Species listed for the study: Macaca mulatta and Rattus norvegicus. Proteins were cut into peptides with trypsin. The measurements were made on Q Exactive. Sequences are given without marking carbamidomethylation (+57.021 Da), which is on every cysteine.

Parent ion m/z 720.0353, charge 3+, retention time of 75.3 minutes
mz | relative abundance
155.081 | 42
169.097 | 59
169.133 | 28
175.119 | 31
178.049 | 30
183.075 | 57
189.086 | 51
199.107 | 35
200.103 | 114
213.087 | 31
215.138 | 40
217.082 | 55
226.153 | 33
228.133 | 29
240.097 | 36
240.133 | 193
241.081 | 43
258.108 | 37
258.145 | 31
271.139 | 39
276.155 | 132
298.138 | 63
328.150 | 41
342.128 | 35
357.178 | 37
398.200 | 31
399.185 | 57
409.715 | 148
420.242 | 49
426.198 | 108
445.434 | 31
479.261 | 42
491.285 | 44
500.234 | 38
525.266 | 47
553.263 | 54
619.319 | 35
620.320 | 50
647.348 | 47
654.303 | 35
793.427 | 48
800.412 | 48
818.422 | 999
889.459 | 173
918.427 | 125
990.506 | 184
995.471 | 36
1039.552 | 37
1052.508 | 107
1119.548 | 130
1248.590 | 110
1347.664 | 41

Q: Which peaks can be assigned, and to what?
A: 420.242 y(4), 491.285 y(5) +A, 620.320 y(6) +E, 818.422 y(8) +PT, 409.715 y(8) 2+, 889.459 y(9) +A, 990.506 y(10) +T, 1119.548 y(11) +E, 1248.590 y(12) +E, 1347.664 y(13) +V, 258.145 b(2) +EK, 800.412 y(8)-H2O, 240.133 b(2)-H2O, 793.427 b(7)-H2O, 169.097 internal PA, 199.107 internal PT, 226.153 internal KP, 228.133 internal QV, 240.097 internal EQ-H2O, 258.108 internal EQ, 298.138 internal PAE, 328.150 internal PTE, 357.178 internal EQV, 399.185 internal ETAP, 426.198 internal PAEQ, 500.234 internal PTEAT, 525.266 internal PAEQV, 654.303 internal PAEQVE

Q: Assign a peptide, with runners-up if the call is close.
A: {"EKKPAEQVEETAPTEATATK": 0.99}

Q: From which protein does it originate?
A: Mitochondrial intermembrane space import and assembly protein 40 (EGK_20377, G7NST1, Macaca mulatta), residues 117 to 136; it is shared, with other genes numbering 1.

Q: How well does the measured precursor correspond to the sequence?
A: The deviation from the calculated m/z of 720.0340 is +1.8 ppm.